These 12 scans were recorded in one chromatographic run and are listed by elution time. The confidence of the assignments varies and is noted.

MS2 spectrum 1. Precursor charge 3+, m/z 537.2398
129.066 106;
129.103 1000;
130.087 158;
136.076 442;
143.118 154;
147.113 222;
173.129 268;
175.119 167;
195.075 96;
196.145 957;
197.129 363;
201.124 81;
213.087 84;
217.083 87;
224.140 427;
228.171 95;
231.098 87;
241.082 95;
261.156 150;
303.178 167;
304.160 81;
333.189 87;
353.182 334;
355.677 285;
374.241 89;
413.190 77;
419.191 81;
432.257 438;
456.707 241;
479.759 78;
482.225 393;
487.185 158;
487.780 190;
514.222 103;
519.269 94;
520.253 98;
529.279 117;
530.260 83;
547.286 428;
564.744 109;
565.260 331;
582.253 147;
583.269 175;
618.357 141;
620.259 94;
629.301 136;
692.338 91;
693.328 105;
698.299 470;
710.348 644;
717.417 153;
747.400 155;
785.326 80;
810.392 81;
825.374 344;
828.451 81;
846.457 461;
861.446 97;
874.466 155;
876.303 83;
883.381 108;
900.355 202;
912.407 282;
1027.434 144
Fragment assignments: 129.103 y1-H2O, 130.087 y1-NH3, 136.076 Imm-Y, 147.113 y1, 195.075 int(E(-18.01)T-H2O), 213.087 int(E(-18.01)T), 217.083 int(TD), 224.140 b2-H2O, 241.082 int(EE(-18.01)), 353.182 b3-H2O, 355.677 y5++, 413.190 y6++, 432.257 y3, 456.707 y7++, 482.225 b4, 514.222 y8++, 529.279 y4-H2O, 530.260 y4-NH3, 547.286 y4, 564.744 y9++, 565.260 b5-H2O, 583.269 b5, 620.259 y10++, 692.338 y5-H2O, 693.328 y5-NH3, 698.299 b6, 710.348 y5, 785.326 b7, 825.374 y6, 900.355 b8, 912.407 y7, 1027.434 y8
Putative peptide: QIEE(-18.01)TDSDYDREK 70% / QIEET(-18.01)DSDYDREK 10% / QIE(-18.01)ETDSDYDREK 10%
These differ only in where the modification sits.

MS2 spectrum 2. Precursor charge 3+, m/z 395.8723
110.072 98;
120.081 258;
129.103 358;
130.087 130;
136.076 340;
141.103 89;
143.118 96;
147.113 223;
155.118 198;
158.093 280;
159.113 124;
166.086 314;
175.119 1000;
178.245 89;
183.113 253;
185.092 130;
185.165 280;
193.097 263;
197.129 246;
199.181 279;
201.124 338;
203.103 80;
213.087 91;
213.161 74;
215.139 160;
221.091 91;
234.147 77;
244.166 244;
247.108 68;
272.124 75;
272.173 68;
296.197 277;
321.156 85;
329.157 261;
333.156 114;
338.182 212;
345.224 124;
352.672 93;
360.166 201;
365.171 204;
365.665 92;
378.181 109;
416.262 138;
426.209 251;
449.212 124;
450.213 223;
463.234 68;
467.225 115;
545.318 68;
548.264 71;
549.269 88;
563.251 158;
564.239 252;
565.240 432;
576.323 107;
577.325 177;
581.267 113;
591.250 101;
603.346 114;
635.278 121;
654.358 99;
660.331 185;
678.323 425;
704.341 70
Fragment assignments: 158.093 y1-NH3, 175.119 y1, 329.157 b3, 345.224 y3, 416.262 y4, 426.209 b4, 449.212 b9++, 660.331 y6
Putative peptide: RGDPVDEAGLR selected as M+1 99%
Molecular formula: C48H81N17O18 | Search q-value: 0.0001

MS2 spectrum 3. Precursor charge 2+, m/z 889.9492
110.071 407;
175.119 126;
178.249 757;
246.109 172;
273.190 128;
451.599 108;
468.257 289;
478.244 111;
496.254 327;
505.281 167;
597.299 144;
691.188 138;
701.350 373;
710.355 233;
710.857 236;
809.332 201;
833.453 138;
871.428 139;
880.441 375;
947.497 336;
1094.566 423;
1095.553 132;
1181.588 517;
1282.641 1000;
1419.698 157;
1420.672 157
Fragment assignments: 110.071 Imm-H, 175.119 y1, 246.109 b3, 468.257 a5, 478.244 b5-H2O, 496.254 b5, 505.281 y5, 597.299 b6, 701.350 y13-H2O++, 710.355 y13++, 710.857 y13++ isotope, 833.453 y8, 880.441 parent-H2O++, 947.497 y9, 1094.566 y10, 1181.588 y11, 1282.641 y12, 1419.698 y13
Putative peptide: TGSLHTSFNQTVTATGR selected as M+1 99%
Molecular formula: C74H120N24O27 | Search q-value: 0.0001

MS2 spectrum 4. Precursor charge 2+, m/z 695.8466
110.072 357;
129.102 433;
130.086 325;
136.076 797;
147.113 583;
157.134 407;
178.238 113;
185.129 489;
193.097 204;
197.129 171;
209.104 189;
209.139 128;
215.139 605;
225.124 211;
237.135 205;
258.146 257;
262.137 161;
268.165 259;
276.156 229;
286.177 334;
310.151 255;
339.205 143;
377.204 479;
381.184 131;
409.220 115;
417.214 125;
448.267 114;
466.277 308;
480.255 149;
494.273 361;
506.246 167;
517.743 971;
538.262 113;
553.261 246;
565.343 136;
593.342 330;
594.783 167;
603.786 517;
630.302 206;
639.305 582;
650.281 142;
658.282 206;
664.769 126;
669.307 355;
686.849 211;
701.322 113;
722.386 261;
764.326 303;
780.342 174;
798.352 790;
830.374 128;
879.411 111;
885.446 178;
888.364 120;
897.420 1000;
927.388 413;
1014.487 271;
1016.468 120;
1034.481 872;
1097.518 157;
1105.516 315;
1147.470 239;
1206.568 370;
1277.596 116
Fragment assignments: 110.072 Imm-H, 129.102 y1-H2O, 130.086 y1-NH3, 136.076 Imm-Y, 147.113 y1, 157.134 a2, 185.129 b2, 209.104 int(AH), 209.139 int(HV-CO), 237.135 int(HV), 258.146 y2-H2O, 268.165 b3-H2O, 276.156 y2, 286.177 b3, 310.151 int(TAH), 339.205 b4-H2O, 377.204 y3, 409.220 int(TAHV), 466.277 a5, 494.273 b5, 506.246 y4, 517.743 y8++, 553.261 y9++, 565.343 a6, 593.342 b6, 594.783 y10-H2O++, 603.786 y10++, 630.302 y11-H2O++, 639.305 y11++, 669.307 y5, 722.386 b7, 780.342 y6-H2O, 798.352 y6, 879.411 y7-H2O, 885.446 b8, 897.420 y7, 1014.487 b9, 1016.468 y8-H2O, 1034.481 y8, 1097.518 b10-H2O, 1105.516 y9, 1206.568 y10, 1277.596 y11
Putative peptide: IATAHVEYETEK 99%
Molecular formula: C61H95N15O22 | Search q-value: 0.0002

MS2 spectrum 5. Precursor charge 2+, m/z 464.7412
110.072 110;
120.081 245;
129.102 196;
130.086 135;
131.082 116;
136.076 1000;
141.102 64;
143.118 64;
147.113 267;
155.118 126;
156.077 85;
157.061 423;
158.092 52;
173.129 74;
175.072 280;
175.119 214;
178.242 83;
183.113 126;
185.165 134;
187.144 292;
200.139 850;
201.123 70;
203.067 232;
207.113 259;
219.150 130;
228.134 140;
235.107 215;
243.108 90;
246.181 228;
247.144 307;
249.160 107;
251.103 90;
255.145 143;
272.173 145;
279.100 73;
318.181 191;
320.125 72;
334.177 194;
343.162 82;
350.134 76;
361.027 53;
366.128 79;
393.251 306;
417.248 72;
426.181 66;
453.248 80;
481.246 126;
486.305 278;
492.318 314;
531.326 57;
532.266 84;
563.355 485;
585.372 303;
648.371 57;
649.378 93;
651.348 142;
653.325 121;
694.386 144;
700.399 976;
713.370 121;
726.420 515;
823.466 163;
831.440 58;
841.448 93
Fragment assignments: 120.081 Imm-F, 129.102 y1-H2O, 130.086 y1-NH3, 136.076 Imm-Y, 147.113 y1, 175.072 a2, 203.067 b2, 246.181 y2, 318.181 int(AVF), 334.177 int(YAV), 350.134 int(DYA), 366.128 b3, 393.251 y3, 417.248 int(AVFV), 481.246 int(YAVF), 492.318 y4, 563.355 y5, 726.420 y6, 841.448 y7
Putative peptide: SDYAVFVK 99%
Molecular formula: C44H65N9O13 | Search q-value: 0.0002

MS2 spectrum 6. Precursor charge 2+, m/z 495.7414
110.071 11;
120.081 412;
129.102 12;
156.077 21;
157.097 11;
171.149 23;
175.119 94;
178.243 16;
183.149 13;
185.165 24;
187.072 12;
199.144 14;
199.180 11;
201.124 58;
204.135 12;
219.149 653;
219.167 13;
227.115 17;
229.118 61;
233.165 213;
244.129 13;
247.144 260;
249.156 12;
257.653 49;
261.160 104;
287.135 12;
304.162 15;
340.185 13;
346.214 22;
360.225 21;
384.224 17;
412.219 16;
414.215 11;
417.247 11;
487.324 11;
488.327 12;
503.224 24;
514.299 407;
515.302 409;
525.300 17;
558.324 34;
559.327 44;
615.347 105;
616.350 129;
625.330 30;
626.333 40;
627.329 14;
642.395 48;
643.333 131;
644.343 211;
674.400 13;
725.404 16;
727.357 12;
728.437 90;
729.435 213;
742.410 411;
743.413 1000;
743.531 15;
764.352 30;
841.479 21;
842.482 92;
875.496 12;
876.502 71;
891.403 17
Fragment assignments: 110.071 Imm-H, 120.081 Imm-F, 129.102 a2, 156.077 y1, 157.097 b2, 227.115 y2, 244.129 b3, 503.224 y4, 891.403 y8
Putative peptide: VGSMIFEAH 55%

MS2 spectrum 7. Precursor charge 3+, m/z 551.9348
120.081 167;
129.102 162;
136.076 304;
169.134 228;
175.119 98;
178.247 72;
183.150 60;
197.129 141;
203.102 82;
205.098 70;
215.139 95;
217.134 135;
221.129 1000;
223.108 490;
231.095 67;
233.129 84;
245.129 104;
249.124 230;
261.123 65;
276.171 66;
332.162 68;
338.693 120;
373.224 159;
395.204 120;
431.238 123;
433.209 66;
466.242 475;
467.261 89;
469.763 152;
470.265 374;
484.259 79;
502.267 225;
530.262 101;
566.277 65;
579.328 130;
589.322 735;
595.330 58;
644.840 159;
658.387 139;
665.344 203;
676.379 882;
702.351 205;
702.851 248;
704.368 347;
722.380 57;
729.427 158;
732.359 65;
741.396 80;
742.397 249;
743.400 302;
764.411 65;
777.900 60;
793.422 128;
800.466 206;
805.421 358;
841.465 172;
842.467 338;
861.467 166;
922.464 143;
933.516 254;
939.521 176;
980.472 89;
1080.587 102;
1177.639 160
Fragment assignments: 120.081 Imm-F, 136.076 Imm-Y, 175.119 y1, 223.108 a2, 530.262 y9++, 702.351 y13++, 702.851 y13++ isotope, 704.368 y6-H2O, 722.380 y6, 793.422 y7, 922.464 y8
Putative peptide: SYGSISHEAFESLAR 85%
Molecular formula: C72H108N20O25 | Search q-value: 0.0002

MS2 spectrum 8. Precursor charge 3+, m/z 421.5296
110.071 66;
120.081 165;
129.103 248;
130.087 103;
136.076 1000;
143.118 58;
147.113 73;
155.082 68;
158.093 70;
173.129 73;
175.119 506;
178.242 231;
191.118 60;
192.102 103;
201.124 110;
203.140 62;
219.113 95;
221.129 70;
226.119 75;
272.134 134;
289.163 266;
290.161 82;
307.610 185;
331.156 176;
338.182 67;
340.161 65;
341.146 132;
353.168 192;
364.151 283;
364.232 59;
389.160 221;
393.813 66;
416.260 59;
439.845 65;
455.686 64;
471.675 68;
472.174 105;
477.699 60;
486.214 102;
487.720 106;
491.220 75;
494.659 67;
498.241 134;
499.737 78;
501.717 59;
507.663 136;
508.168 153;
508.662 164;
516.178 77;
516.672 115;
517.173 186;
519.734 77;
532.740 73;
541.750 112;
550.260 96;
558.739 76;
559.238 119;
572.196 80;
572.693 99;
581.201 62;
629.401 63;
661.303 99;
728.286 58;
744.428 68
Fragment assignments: 120.081 Imm-F, 129.103 y1-H2O, 130.087 y1-NH3, 136.076 Imm-Y, 147.113 y1, 226.119 int(PGA), 340.161 int(PGAN), 491.220 y9-NH3++, 499.737 y9++, 541.750 y10-NH3++, 550.260 y10++
Putative peptide: YTFLVDPGANK, carrying a calcium ion in place of two protons (+37.947 Da) at an undetermined site 30%

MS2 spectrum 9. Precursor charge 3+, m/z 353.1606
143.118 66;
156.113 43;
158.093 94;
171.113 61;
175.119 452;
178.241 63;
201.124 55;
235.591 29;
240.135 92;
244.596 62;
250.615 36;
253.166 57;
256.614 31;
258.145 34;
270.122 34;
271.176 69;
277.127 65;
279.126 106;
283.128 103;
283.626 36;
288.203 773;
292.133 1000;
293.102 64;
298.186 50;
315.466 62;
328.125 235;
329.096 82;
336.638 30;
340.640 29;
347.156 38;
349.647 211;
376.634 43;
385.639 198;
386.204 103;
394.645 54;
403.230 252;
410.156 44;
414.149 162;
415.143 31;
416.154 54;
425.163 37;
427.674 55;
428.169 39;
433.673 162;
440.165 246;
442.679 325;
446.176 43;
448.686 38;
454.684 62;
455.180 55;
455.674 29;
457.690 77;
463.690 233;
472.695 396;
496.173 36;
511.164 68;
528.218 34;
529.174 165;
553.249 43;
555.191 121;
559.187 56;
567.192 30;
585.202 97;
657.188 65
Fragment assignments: 143.118 a2, 158.093 y1-NH3, 171.113 b2, 175.119 y1, 240.135 int(GLS-H2O), 258.145 int(GLS), 271.176 y2-NH3, 288.203 y2, 315.466 y8+++, 347.156 parent-H2O+++, 386.204 y3-NH3, 403.230 y3, 463.690 y8-H2O++, 472.695 y8++
Putative peptide: IGLSMDDLR + a calcium ion in place of two protons (+37.947 Da) (site open) 90%

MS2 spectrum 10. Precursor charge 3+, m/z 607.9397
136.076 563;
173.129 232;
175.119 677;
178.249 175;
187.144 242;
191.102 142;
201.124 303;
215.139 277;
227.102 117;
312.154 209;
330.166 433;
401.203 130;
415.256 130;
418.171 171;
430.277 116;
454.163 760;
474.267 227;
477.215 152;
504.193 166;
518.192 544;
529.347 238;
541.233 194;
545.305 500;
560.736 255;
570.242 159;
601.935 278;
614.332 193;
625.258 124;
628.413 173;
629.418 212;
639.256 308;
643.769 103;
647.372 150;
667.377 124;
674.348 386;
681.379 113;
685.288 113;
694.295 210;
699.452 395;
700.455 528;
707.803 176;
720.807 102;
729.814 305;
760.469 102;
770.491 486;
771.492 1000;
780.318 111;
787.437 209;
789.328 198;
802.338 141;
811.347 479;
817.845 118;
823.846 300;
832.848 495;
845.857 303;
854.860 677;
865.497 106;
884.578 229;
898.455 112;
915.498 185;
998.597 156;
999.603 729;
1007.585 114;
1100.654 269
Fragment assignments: 136.076 Imm-Y, 173.129 a2, 175.119 y1, 201.124 b2, 474.267 y4, 541.233 y14+++, 545.305 y5, 570.242 y15+++, 601.935 parent-H2O+++, 643.769 y11++, 674.348 y6, 685.288 y12-H2O++, 694.295 y12++, 720.807 y13-H2O++, 729.814 y13++, 787.437 y7, 802.338 y14-H2O++, 811.347 y14++, 845.857 y15-H2O++, 854.860 y15++, 915.498 y8
Putative peptide: LSYATSMDQIEAGLER and a calcium ion in place of two protons (+37.947 Da), position not fixed by the fragments 90%

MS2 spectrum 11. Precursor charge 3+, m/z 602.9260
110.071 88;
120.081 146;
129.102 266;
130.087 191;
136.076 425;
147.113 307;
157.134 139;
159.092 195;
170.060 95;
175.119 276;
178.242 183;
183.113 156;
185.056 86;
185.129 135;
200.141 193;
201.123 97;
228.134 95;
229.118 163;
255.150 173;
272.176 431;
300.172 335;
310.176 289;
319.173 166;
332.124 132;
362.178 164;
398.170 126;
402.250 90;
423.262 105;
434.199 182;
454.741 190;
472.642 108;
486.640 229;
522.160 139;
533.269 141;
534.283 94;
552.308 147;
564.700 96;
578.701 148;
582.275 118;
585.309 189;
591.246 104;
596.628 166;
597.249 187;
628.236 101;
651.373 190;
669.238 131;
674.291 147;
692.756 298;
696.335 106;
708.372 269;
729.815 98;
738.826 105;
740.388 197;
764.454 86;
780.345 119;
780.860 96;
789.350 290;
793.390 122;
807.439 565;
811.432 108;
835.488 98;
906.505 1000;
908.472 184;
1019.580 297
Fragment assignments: 129.102 y1-H2O, 130.087 y1-NH3, 136.076 Imm-Y, 147.113 y1, 310.176 y2, 423.262 y3, 552.308 y4, 597.249 parent-NH3+++, 651.373 y5, 729.815 y12-H2O++, 738.826 y12++, 764.454 y6, 780.345 y13-H2O++, 789.350 y13++, 835.488 y7
Putative peptide: DNTESEEEALVEIYK, carrying a calcium ion in place of two protons (+37.947 Da) at an undetermined site 90%

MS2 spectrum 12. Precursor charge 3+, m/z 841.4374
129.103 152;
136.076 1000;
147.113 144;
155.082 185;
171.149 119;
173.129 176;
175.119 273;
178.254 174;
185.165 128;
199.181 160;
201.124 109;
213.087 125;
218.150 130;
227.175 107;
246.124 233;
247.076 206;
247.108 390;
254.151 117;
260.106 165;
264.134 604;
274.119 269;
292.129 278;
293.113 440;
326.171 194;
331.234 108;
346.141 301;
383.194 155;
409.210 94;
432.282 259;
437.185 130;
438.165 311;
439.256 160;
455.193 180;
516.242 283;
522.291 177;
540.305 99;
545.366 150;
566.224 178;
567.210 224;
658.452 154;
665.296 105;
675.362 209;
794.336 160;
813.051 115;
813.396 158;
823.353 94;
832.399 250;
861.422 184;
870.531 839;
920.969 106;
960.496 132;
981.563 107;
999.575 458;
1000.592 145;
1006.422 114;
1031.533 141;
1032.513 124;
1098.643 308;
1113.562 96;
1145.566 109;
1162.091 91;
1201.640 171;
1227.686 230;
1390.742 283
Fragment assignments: 173.129 a2, 175.119 y1, 201.124 b2, 675.362 y7, 861.422 y9, 920.969 y20++, 960.496 y10, 1031.533 y11, 1201.640 y13
Putative peptide: SLPGVEVSTGSLGHGLAVAN(+0.98)GMALAGR 90%
Molecular formula: C107H180N32O36S | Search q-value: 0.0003

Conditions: Biological source: Moorella thermoacetica ATCC 39073. Recorded for this sample: strain: ATCC 39073. Enzymatic digestion was performed using trypsin. Run on Orbitrap Fusion Lumos, fragmented with HCD.